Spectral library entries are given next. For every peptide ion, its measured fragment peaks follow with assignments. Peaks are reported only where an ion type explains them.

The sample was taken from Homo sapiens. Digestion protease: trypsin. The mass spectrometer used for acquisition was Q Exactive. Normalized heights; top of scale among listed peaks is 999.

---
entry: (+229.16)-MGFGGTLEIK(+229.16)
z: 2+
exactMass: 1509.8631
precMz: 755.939
mz: [120.081, 215.139, 216.098, 230.170, 333.216, 359.249, 361.211, 376.277, 390.238, 418.233, 489.361, 537.307, 565.303, 600.393, 618.404, 622.325, 651.351, 679.346, 731.489, 752.399, 762.385, 780.395, 832.537, 865.484, 875.472, 889.561, 893.479, 928.562, 946.583, 994.529, 1022.524, 1135.609, 1150.675]
abundance: [58, 23, 18, 999, 168, 16, 188, 275, 38, 198, 127, 156, 112, 25, 78, 84, 19, 110, 52, 139, 36, 185, 25, 73, 19, 24, 104, 16, 67, 80, 238, 40, 68]
ann: ["F immonium", "int(TL)", "int(GGT)", "tag ion", "a1", "y1-NH3", "b1", "y1", "a2", "b2", "y2", "a3", "b3", "y3-H2O", "y3", "b4", "a5", "b5", "y4", "a6", "b6-H2O", "b6", "y5", "a7", "b7-H2O", "y6", "b7", "y7-H2O", "y7", "a8", "b8", "b9", "y9"]
P(correct): 99%

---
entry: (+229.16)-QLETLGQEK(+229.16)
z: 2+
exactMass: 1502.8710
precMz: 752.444
mz: [186.087, 215.139, 230.170, 243.134, 326.171, 330.234, 344.181, 358.229, 376.276, 443.318, 471.313, 487.308, 505.318, 572.360, 583.328, 600.355, 616.351, 633.377, 673.408, 683.392, 690.398, 701.403, 786.491, 796.477, 803.482, 814.486, 871.509, 886.518, 904.530, 971.572, 999.566, 1015.562, 1033.573, 1100.617, 1128.614, 1146.651]
abundance: [25, 30, 999, 32, 35, 348, 27, 699, 286, 97, 261, 22, 168, 105, 25, 469, 38, 81, 79, 84, 357, 324, 60, 51, 146, 135, 118, 17, 172, 34, 85, 34, 105, 19, 63, 114]
ann: ["int(GQ)", "int(TL)", "tag ion", "int(LE)", "int(LET-H2O)", "a1", "int(LET)", "b1", "y1", "a2", "b2", "y2-H2O", "y2", "a3", "b3-NH3", "b3", "y3-NH3", "y3", "a4", "b4-H2O", "y4", "b4", "a5", "b5-H2O", "y5", "b5", "b6", "y6-H2O", "y6", "a7", "b7", "y7-H2O", "y7", "a8", "b8", "y8"]
P(correct): 99%

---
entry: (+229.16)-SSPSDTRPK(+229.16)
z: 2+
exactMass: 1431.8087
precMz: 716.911
mz: [230.169, 317.200, 376.240, 404.235, 473.328, 703.346, 708.404, 730.477]
abundance: [999, 122, 156, 78, 336, 476, 142, 753]
ann: ["tag ion", "b1", "a2", "b2", "y2", "b5", "p-NH3^2", "y4"]
P(correct): 98%